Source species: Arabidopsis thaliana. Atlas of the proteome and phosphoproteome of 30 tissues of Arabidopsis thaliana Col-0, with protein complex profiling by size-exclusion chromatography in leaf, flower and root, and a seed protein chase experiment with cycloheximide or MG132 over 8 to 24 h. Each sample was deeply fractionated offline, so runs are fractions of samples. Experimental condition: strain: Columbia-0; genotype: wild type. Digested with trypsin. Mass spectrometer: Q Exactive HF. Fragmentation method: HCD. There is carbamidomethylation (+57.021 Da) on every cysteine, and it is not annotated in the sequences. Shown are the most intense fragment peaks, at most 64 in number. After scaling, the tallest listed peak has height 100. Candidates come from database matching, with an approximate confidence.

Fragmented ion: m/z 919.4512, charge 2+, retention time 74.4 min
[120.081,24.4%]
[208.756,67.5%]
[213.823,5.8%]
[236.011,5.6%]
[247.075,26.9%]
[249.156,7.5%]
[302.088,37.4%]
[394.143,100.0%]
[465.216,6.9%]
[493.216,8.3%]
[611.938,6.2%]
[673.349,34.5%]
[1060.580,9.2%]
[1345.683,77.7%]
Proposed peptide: MDFVPDESAIKTDEIK, 60%
Fragment matches:
mz,ion
120.081,F immonium
247.075,b2
394.143,b3
465.216,a4
493.216,b4
673.349,y12++
1345.683,y12